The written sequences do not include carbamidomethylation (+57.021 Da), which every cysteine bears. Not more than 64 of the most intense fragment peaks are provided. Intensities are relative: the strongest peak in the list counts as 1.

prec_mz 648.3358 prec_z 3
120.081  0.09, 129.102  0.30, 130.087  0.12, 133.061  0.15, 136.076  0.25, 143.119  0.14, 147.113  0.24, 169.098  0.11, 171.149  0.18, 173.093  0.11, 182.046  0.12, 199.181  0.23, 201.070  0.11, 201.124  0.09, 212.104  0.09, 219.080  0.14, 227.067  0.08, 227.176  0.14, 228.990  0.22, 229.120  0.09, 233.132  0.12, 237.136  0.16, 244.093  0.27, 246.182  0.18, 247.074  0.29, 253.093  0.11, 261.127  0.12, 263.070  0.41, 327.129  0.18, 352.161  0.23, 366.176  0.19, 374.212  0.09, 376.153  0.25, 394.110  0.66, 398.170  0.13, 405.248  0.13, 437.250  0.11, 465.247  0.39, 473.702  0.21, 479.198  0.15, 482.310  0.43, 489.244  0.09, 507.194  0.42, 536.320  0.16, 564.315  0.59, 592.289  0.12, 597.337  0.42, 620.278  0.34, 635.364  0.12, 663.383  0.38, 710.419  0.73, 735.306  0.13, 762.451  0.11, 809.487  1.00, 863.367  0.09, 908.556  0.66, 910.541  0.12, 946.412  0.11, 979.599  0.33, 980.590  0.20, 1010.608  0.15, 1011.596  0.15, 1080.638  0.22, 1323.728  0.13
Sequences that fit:
1. M(ox)DMLIDQTAVVIDHVVK (probable, 90%)
2. MDM(ox)LIDQTAVVIDHVVK (outside chance, 5%)
Modifications: oxidation on M1
Elemental formula: C84H143N21O27S2
Monoisotopic mass: 1941.9904 Da
Precursor error: -2.5 ppm
Share of listed intensity explained: 65%
Bond coverage: 14 of 16
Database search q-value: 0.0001
Precursor neutral mass: 1941.986 Da
Residues whose order the peaks leave open: M1-D2, H14-V15
Assignments (best match):
* 129.102 = y1-H2O
* 130.087 = y1-NH3
* 147.113 = y1
* 173.093 = internal-TA
* 199.181 = internal-LI-CO
* 201.124 = internal-ID-CO
* 219.080 = internal-DM-CO
* 227.176 = internal-LI
* 229.120 = internal-ID
* 237.136 = internal-HV
* 244.093 = internal-DQ
* 246.182 = y2
* 247.074 = internal-DM
* 253.093 = internal-DH
* 263.070 = b2
* 352.161 = internal-DHV
* 366.176 = internal-IDH
* 394.110 = b3
* 405.248 = y7²⁺
* 465.247 = internal-VIDH
* 479.198 = a4
* 482.310 = y4
* 507.194 = b4
* 597.337 = y5
* 620.278 = b5
* 710.419 = y6
* 735.306 = b6
* 809.487 = y7
* 863.367 = b7
* 908.556 = y8
* 979.599 = y9
* 1080.638 = y10
* 1323.728 = y12

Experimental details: Proteins were proteolysed with trypsin. The instrument was Orbitrap Exploris 480, and the fragmentation method was HCD.